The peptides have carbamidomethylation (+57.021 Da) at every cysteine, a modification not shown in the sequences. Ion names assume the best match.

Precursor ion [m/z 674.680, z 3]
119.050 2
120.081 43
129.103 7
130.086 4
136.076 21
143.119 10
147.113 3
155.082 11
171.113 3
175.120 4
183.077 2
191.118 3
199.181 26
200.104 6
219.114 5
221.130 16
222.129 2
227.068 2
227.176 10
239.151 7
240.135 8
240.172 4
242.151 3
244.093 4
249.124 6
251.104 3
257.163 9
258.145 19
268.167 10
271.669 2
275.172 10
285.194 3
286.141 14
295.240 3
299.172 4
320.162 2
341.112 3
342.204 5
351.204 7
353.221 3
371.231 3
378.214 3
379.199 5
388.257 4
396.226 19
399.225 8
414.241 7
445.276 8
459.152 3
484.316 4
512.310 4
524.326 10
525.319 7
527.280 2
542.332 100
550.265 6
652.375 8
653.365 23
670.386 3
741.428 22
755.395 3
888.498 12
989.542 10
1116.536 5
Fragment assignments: y1 +K = 147.113, y2 +Q = 275.172, y3 +I = 388.257, y4 +G = 445.276, y5 +P = 542.332, y5^2 = 271.669, y6 +Q = 670.386, y7 +A = 741.428, y8 +F = 888.498, y9 +T = 989.542, b2 +LL = 227.176, b3 +D = 342.204, b4 +G = 399.225, b5 +I = 512.310, b7 +QD = 755.395, y1-H2O = 129.103, y1-NH3 = 130.086, y2-H2O = 257.163, y2-NH3 = 258.145, y3-NH3 = 371.231, y6-NH3 = 653.365, a2 = 199.181, a5 = 484.316, int(GI-CO) = 143.119, int(PG) = 155.082, int(GI) = 171.113, int(FA-CO) = 191.118, int(AQ) = 200.104, int(FA) = 219.114, int(TF-CO) = 221.130, int(IQ) = 242.151, int(QD) = 244.093, int(TF) = 249.124, int(PGI) = 268.167, int(LDG) = 286.141, int(GIQ) = 299.172, int(TFA) = 320.162, int(QPGI) = 396.226, imm. F = 120.081, imm. Y = 136.076
ID: LLDGIQDN[Deamidated]YTFAQPGIQK
Certainty: 90%
Not ruled out: LLDGIQ[Deamidated]DNYTFAQPGIQK [5%]
These differ only in where the modification sits.
Calculated mass: 2021.0106 Da; Bond coverage: 14 of 17; Source protein: TBC1 domain family member 22B (TBC1D22B, Q9NU19); Location: 358-375; Species: Homo sapiens; Order not fixed by the main ion series: Q6-D7, N8-Y9

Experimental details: Species of origin: Homo sapiens. Proteolytic enzyme: trypsin. How were the ions fragmented? By HCD.